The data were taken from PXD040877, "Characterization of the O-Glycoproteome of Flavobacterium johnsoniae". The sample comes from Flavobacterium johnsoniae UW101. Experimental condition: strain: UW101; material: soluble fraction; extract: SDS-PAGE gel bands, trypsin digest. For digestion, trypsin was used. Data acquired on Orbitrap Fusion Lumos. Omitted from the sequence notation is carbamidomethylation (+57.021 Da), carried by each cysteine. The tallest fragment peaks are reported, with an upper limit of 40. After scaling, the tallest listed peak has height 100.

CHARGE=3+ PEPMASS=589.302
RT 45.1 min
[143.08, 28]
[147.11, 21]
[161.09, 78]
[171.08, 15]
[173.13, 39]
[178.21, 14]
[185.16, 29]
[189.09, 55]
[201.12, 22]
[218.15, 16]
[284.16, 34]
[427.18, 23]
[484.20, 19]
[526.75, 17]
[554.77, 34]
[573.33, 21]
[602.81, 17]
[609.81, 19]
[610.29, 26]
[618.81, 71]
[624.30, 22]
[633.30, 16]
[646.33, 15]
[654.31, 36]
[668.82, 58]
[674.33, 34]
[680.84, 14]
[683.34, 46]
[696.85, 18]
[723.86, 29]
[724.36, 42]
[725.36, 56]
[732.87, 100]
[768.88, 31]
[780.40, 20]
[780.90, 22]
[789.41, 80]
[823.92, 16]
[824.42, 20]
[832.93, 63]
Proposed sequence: TSLVEGVENILNLQAK + a calcium ion in place of two protons (+37.947 Da) (site open)
Confidence in the match: 90%
Other candidates: nothing close
Protein's organism: Flavobacterium johnsoniae
Ion assignments:
147.11,y1
161.09,a2
171.08,b2-H2O
189.09,b2
201.12,y2-NH3
218.15,y2
284.16,b3-H2O
573.33,y5
609.81,y11-H2O++
618.81,y11++
674.33,y12-H2O++
683.34,y12++
723.86,y13-H2O++
724.36,y13-NH3++
732.87,y13++
780.40,y14-H2O++
780.90,y14-NH3++
789.41,y14++
823.92,y15-H2O++
824.42,y15-NH3++
832.93,y15++